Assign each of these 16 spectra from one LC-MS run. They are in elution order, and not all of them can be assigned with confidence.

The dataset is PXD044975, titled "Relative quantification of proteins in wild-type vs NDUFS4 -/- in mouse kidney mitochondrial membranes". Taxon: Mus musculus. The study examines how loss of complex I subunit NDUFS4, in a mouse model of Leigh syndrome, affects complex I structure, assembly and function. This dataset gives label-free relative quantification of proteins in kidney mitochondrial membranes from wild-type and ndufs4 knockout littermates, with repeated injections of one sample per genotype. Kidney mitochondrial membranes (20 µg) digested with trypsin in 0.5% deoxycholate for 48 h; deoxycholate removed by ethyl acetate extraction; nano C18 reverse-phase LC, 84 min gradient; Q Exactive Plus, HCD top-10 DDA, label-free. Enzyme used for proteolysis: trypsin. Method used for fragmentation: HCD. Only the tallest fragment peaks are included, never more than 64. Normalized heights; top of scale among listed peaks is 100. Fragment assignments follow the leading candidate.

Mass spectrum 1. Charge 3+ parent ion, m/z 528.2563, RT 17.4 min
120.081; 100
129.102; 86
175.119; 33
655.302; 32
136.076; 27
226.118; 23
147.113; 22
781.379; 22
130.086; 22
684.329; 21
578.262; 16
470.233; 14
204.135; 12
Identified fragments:
ion	m/z
y1 +K	147.113
y2 +G	204.135
y4 +EH	470.233
y6 +VD	684.329
y7 +P	781.379
b6	655.302
y1-H2O	129.102
y1-NH3	130.086
immonium F	120.081
Rank 1: KPGEENFPVDEHGK, probability 90%
Modified residues: none
Explained intensity: 77%
Protein's organism: Mus musculus
Specificity: one end was not made by the enzyme

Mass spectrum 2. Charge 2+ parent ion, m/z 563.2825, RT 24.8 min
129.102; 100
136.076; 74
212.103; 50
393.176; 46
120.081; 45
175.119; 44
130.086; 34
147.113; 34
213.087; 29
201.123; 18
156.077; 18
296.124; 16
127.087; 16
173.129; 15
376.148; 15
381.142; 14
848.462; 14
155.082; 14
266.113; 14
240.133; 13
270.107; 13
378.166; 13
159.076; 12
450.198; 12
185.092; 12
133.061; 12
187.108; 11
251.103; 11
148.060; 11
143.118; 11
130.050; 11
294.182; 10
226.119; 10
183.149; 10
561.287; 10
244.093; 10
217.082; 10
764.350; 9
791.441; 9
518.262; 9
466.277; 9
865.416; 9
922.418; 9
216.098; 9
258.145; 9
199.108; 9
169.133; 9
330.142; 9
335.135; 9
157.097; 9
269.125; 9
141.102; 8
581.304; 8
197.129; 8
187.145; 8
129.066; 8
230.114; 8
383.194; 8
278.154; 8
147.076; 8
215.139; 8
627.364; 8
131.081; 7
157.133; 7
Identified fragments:
ion	m/z
y1 +R	175.119
y3 +YK	466.277
y4 +D	581.304
y6 +PI	791.441
y7 +G	848.462
b4	335.135
immonium Y	136.076
Rank 1: GGYGPIDYKR, probability 60%

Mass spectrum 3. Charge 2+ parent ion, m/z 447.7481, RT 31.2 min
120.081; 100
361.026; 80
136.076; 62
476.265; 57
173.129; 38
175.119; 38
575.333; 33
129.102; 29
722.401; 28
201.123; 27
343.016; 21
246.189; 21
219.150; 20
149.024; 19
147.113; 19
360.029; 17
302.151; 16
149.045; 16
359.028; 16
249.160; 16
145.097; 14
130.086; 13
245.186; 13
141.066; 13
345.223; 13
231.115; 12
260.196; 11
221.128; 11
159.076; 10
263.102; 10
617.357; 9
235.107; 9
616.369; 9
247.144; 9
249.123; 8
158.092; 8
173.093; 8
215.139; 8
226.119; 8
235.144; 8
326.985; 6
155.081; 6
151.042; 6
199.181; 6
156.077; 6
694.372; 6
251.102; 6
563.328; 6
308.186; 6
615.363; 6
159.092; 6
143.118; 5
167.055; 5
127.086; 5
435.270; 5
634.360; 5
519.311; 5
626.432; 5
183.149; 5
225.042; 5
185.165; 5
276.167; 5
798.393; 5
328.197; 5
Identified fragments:
ion	m/z
y1 +R	175.119
y3 +VA	345.223
y4 +M	476.265
y5 +V	575.333
y6 +F	722.401
b2 +AT	173.093
y1-NH3	158.092
y3-NH3	328.197
b2-H2O	155.081
b3-H2O	302.151
a2	145.097
immonium F	120.081
Rank 1: ATFVMVAR, probability 99%
Modified residues: none
Explained intensity: 32%
Protein's organism: Mus musculus
Specificity: one end was not made by the enzyme

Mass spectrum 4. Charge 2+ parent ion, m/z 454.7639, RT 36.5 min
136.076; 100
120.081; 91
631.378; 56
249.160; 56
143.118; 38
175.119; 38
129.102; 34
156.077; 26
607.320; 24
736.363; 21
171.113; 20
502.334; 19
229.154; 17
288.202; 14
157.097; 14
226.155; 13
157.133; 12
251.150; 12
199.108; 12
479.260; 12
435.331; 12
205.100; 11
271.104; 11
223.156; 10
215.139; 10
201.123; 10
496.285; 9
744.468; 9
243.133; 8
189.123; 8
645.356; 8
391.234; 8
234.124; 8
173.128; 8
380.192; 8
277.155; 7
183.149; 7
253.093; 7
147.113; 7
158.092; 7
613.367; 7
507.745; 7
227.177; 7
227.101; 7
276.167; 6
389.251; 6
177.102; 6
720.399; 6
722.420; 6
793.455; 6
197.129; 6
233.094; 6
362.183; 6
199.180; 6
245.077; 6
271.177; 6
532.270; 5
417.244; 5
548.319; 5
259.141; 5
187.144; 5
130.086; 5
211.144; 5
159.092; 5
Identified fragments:
ion	m/z
y2 +LG	189.123
b2 +HI	251.150
b3 +E	380.192
b4 +V	479.260
b5 +Q	607.320
b6 +I	720.399
b7²⁺ +L	417.244
y2-H2O	171.113
b3-H2O	362.183
a2	223.156
Rank 1: HIEVQILG, probability 75%

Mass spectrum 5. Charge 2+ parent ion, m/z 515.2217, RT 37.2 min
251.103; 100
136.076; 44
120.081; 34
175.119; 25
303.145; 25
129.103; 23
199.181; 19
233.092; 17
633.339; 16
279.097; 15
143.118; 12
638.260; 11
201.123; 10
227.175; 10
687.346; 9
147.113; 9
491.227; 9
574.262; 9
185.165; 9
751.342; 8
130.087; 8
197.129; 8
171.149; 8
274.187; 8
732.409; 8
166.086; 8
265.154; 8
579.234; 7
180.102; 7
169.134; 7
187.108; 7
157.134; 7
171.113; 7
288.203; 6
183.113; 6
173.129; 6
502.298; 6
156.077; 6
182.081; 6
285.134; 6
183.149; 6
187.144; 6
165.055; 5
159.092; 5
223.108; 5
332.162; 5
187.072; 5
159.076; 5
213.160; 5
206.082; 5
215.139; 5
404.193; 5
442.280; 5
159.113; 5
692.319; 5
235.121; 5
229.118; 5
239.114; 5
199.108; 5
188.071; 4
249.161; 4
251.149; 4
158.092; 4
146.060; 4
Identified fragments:
ion	m/z
y1 +F	166.086
y2 +H	303.145
y3 +T	404.193
y4 +S	491.227
y5 +M(+15.99)	638.260
y6 +L	751.342
b2 +DY	279.097
y2-H2O	285.134
y5-CH4SO	574.262
y6-CH4SO	687.346
a2	251.103
immonium F	120.081
immonium Y	136.076
Rank 1: DYLM(+15.99)STHF, probability 90%
Modified residues: oxidation on M4
Explained intensity: 42%
Protein's organism: Mus musculus
Specificity: one end was not made by the enzyme

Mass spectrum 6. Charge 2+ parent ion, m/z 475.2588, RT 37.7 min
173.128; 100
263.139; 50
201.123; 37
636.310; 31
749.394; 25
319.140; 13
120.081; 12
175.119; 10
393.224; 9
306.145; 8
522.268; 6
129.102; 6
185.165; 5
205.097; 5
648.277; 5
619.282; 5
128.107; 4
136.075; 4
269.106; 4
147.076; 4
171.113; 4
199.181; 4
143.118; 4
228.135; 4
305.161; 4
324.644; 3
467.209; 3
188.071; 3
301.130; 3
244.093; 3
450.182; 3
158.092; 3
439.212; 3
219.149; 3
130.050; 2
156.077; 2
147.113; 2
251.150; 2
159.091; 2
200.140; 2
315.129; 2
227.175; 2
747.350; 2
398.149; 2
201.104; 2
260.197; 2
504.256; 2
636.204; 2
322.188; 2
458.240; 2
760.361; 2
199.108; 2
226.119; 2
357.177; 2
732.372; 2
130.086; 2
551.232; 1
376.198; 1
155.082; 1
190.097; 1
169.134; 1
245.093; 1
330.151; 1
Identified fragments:
ion	m/z
y1 +R	175.119
y2 +F	322.188
y3 +A	393.224
y4 +E	522.268
y5 +N	636.310
y6 +I	749.394
b2 +SL	201.123
y1-NH3	158.092
y2-NH3	305.161
y3-NH3	376.198
y4-H2O	504.256
y5-NH3	619.282
y6-NH3	732.372
a2	173.128
int LI-CO	199.181
int IN-CO	200.140
int LI	227.175
int IN	228.135
int NE	244.093
int NEA	315.129
int INE	357.177
immonium F	120.081
Rank 1: SLINEAFR, probability 99%
Modified residues: none
Explained intensity: 60%
Protein's organism: Mus musculus
Specificity: one end was not made by the enzyme

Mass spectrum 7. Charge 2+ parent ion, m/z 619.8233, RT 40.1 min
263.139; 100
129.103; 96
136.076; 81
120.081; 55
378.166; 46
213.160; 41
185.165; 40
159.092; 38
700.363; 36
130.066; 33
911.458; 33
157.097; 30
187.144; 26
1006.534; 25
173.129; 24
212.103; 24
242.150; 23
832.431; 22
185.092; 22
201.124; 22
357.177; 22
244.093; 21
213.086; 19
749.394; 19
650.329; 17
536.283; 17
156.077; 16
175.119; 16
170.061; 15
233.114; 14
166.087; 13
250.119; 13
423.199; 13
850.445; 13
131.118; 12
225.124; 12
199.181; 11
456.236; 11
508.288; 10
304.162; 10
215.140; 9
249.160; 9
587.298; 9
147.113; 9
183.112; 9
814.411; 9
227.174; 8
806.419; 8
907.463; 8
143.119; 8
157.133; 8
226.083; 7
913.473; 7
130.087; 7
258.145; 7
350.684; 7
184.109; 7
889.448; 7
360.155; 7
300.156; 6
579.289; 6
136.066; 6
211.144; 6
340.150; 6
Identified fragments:
ion	m/z
y2 +VD	233.114
b4	423.199
b5 +L	536.283
b6 +N	650.329
b7 +V	749.394
b8 +T	850.445
b10 +VG	1006.534
b8-H2O	832.431
a2	143.119
a3	258.145
a5	508.288
Rank 1: GLDHLNVTVGVD, probability 85%
Modified residues: none
Explained intensity: 13%
Protein's organism: Mus musculus
Specificity: one end was not made by the enzyme

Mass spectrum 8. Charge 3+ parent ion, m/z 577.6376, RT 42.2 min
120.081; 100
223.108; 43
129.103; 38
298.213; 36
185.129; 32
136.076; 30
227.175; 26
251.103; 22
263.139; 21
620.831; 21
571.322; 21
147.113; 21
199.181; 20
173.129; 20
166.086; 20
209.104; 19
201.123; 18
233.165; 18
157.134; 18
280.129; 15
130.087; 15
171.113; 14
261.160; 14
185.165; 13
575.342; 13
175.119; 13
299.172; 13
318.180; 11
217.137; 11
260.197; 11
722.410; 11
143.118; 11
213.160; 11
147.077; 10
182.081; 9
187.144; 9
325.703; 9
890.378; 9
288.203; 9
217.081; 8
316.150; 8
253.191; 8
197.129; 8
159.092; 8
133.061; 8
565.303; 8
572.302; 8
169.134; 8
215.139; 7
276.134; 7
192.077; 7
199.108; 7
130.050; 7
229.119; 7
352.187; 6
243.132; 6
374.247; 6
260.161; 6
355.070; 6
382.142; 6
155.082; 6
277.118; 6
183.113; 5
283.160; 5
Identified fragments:
ion	m/z
y1 +K	147.113
y2 +I	260.197
y5 +SEV	575.342
y6 +F	722.410
b2 +AH	209.104
b5²⁺ +KLD	283.160
y1-H2O	129.103
y1-NH3	130.087
int DIS	316.150
immonium F	120.081
Rank 1: AHKLDISDEFSEVIK, probability 90%
Modified residues: none
Explained intensity: 26%
Specificity: one end was not made by the enzyme

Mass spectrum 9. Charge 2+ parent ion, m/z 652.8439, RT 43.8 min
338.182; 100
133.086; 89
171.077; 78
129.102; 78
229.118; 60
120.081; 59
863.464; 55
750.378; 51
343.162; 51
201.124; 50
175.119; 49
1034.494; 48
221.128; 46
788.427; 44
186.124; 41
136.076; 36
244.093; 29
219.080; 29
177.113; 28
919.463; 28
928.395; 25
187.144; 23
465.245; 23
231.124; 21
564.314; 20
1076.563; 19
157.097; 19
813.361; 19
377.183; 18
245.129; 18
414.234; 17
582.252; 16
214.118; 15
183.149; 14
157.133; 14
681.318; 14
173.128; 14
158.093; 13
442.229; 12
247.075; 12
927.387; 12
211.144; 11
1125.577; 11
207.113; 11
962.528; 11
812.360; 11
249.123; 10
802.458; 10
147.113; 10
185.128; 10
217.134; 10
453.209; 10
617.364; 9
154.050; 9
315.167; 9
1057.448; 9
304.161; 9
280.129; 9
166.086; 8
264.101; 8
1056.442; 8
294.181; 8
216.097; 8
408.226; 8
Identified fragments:
ion	m/z
y1 +K	147.113
y2 +F	294.181
y4 +GG	408.226
y5 +G	465.245
y6 +V	564.314
y8 +GE	750.378
y9 +L	863.464
y10 +V	962.528
y11 +N	1076.563
b2 +VE	229.118
b3 +N	343.162
b4 +V	442.229
y1-H2O	129.102
a2	201.124
a3	315.167
a4	414.234
int VGG	214.118
immonium F	120.081
Rank 1: VENVLGEVGGGFK, probability 99%
Modified residues: none
Explained intensity: 34%
Protein's organism: Mus musculus
Specificity: one end was not made by the enzyme

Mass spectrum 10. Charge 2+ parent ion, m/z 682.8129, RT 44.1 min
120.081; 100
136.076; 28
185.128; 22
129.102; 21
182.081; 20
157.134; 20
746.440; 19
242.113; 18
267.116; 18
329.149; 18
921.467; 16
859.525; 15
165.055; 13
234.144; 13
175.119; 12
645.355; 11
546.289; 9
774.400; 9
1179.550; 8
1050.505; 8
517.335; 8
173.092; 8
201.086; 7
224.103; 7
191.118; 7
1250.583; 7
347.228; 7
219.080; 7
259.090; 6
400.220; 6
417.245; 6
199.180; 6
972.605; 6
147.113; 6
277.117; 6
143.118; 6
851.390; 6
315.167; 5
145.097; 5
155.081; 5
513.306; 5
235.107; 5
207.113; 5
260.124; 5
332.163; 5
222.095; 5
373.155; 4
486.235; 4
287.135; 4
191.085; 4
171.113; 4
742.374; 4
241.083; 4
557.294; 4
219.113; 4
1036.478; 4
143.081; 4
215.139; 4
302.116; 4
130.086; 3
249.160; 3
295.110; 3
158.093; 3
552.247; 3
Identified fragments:
ion	m/z
y1 +Y	182.081
y2 +F	329.149
b2 +MY	295.110
b4 +KE	552.247
b7 +EGL	851.390
b9 +NA	1036.478
a2	267.116
immonium F	120.081
immonium Y	136.076
Rank 1: MYKEEGLNAFY, probability 70%

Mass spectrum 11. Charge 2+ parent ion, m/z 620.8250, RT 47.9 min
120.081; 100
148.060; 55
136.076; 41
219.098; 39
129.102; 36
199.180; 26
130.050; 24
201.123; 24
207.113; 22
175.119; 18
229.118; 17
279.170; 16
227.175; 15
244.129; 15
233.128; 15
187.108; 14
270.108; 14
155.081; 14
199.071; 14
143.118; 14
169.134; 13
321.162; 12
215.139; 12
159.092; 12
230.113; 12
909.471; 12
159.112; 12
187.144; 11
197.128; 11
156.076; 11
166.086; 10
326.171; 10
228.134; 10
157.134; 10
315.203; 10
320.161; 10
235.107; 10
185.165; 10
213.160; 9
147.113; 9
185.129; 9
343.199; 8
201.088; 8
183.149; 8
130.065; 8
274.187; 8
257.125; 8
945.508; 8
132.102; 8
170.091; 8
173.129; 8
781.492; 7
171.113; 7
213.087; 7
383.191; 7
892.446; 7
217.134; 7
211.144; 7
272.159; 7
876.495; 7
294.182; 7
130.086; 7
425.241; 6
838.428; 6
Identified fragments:
ion	m/z
y1 +E	148.060
y2 +A	219.098
b2 +IG	171.113
b8	838.428
b9 +A	909.471
y1-H2O	130.050
y2-H2O	201.088
b9-NH3	892.446
a2	143.118
Rank 1: IGPVEVENALAE, probability 90%
Modified residues: none
Explained intensity: 19%
Protein's organism: Mus musculus
Specificity: one end was not made by the enzyme

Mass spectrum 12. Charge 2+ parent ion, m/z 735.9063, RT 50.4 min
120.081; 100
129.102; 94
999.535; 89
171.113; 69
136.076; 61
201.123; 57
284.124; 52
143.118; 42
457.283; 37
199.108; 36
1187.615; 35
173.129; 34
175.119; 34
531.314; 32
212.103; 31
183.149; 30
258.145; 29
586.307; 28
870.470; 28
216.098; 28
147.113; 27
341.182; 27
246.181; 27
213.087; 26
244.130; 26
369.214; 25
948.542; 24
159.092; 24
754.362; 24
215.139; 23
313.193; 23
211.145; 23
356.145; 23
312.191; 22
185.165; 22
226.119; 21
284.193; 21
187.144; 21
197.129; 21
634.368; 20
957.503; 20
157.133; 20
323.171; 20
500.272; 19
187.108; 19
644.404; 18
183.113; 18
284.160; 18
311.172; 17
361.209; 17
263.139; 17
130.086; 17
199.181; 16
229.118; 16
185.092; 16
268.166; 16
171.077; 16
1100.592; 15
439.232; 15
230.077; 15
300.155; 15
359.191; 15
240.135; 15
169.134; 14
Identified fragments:
ion	m/z
y2 +KV	246.181
y3 +D	361.209
y5 +GL	531.314
y6 +L	644.404
y9 +PEE	999.535
y9²⁺	500.272
y10 +T	1100.592
y11 +S	1187.615
b2 +LG	171.113
b3 +I	284.193
a2	143.118
int GIS-H2O	240.135
int GIS	258.145
int ELG	300.155
int PEE	356.145
int GIST	359.191
Rank 1: LGISTPEELGLDKV, probability 99%
Modified residues: none
Explained intensity: 26%
Protein's organism: Mus musculus
Specificity: one end was not made by the enzyme

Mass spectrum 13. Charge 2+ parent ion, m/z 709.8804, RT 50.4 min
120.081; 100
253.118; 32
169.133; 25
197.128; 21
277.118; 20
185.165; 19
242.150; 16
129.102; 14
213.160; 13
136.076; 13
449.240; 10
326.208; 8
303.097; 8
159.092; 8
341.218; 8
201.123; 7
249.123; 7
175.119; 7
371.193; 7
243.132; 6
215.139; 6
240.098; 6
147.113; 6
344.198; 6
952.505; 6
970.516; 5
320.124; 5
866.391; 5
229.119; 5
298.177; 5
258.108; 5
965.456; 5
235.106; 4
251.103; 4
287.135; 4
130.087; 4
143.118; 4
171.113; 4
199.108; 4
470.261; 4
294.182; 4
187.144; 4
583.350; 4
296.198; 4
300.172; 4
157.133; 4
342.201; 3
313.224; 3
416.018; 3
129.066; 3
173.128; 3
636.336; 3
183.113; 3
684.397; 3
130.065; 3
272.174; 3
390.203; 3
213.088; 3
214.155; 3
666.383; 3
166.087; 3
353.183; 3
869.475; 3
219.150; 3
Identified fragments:
ion	m/z
y1 +K	147.113
y2 +F	294.182
y6	636.336
y8 +N(+0.98)D	866.391
y9 +V	965.456
b2 +GA	129.066
b3 +L	242.150
b4 +V	341.218
y1-H2O	129.102
y1-NH3	130.087
a3	214.155
a4	313.224
int GDF	320.124
immonium F	120.081
Rank 1: GALVIVN(+0.98)DLGGDFK, probability 85%
Modified residues: deamidation on N7
Explained intensity: 34%
Protein's organism: Mus musculus

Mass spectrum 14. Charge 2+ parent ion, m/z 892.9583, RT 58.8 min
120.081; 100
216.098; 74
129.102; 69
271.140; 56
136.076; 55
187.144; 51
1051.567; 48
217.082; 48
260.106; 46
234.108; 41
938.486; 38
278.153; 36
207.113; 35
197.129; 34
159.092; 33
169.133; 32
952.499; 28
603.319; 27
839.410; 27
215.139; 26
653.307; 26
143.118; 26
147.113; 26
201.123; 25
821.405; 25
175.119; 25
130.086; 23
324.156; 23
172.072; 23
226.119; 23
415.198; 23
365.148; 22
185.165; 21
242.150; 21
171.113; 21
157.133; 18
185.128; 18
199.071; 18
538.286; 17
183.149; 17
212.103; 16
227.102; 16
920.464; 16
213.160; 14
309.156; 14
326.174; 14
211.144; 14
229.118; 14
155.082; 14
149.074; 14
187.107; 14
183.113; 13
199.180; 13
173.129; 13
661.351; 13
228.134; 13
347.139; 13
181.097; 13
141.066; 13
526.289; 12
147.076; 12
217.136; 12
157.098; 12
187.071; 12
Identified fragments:
ion	m/z
y2 +QS	234.108
y3 +M	365.148
b2 +VP	197.129
b8	839.410
b9 +V	938.486
b10 +I	1051.567
y2-H2O	216.098
y2-NH3	217.082
y3-H2O	347.139
b8-H2O	821.405
b9-H2O	920.464
a2	169.133
int VGN	271.140
int PPE	324.156
int PPETI	538.286
Rank 1: VPPETIDSVIVGNVMQS, probability 90%
Modified residues: none
Explained intensity: 31%
Protein's organism: Mus musculus
Specificity: one end was not made by the enzyme

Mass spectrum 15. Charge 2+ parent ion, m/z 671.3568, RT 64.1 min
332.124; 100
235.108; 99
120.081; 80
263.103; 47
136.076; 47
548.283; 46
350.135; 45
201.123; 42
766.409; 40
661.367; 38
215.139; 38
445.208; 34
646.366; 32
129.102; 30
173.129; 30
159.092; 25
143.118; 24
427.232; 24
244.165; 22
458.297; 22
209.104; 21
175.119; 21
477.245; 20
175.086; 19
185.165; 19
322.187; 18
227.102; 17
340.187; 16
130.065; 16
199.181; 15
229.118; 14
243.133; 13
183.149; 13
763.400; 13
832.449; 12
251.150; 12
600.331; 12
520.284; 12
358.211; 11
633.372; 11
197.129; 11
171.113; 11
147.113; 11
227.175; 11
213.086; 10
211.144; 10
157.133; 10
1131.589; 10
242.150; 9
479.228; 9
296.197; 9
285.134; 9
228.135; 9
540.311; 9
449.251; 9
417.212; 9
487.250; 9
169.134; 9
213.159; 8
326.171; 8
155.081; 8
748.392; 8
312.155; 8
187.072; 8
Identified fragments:
ion	m/z
y4	427.232
y5 +L	540.311
y7 +PE	766.409
b2 +DF	263.103
b3 +S	350.135
y2-H2O	201.123
y7-H2O	748.392
b3-H2O	332.124
b4-H2O	445.208
a2	235.108
int LHA	322.187
int LPE	340.187
int PELH	477.245
int PELHA	548.283
int PELHAL	661.367
immonium F	120.081
Rank 1: DFSLLPELHALS, probability 85%
Modified residues: none
Explained intensity: 48%
Protein's organism: Mus musculus
Specificity: one end was not made by the enzyme

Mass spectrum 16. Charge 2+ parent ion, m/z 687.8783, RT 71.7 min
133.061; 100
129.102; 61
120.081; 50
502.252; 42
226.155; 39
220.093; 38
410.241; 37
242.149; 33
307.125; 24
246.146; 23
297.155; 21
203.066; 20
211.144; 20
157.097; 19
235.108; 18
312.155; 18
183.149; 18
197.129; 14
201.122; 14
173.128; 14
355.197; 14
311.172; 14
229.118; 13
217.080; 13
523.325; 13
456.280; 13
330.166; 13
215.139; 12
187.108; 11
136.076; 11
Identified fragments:
ion	m/z
y1 +N	133.061
y2 +S	220.093
y3 +S	307.125
b3 +AGL	242.149
y2-NH3	203.066
b6-H2O	523.325
int DTL-H2O	312.155
int DTL	330.166
Rank 1: AGLLSVVVDTLSSN, probability 75%